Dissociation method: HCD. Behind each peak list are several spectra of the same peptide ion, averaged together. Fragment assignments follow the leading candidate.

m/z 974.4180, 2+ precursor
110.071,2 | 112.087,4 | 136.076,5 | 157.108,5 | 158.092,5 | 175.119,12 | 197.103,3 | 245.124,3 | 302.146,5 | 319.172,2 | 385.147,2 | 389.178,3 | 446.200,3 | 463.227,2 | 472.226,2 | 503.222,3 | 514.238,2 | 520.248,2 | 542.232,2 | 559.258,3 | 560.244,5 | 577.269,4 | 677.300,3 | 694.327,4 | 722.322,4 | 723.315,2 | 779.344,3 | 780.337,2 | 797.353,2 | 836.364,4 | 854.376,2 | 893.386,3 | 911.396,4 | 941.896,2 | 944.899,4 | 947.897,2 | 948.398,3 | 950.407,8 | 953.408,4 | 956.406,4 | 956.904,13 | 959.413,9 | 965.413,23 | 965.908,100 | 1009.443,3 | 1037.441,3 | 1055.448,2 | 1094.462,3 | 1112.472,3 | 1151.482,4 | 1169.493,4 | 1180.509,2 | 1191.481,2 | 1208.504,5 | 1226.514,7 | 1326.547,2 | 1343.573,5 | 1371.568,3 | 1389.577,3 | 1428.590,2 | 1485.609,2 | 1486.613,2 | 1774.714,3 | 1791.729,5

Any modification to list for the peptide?
No, nothing to report.

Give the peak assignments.
ion	m/z
p-NH3²⁺	965.908
p-H2O²⁺	965.413
y1	175.119
b12	950.407
y16	1226.514
a17	1343.573
b16	1208.504
y23	1791.729
y1-H2O	157.108
y7-NH3	560.244
y1-NH3	158.092
y3-NH3	302.146
immonium Y	136.076
y7	577.269
b8	722.322
immonium R-NH3	112.087
a8	694.327
y15	1169.493
b15	1151.482
y11	911.396
b10	836.364
b17	1371.568
b13	1037.441
b9	779.344
b7	559.258
b11	893.386
b14	1094.462
b2-NH3	197.103
y2-NH3	245.124
y4-NH3	389.178
y6-NH3	503.222
y14	1112.472
y23-NH3	1774.714
y17	1389.577
a13	1009.443
y5-NH3	446.200
b7-NH3	542.232
b9 M+1	780.337
b18	1428.590
y10	854.376
b8 M+1	723.315
y13	1055.448
y6	520.248
y3	319.172
y9	797.353
a16	1180.509
b19 M+1	1486.613
b6	472.226
y5	463.227
b19	1485.609
b16-NH3	1191.481

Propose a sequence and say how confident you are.
RGGSGGSYGGGGSGGGYGGGSGSR (prob. 0.99)

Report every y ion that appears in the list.
y1, y3, y5, y6, y7, y9, y10, y11, y13, y14, y15, y16, y17 and y23.

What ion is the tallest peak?
The m/z 965.908 peak is p-NH3²⁺, meaning the whole peptide after loss of ammonia.

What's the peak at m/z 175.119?
m/z 175.119 is labelled y1, which refers to the last residue (R), charge 1+.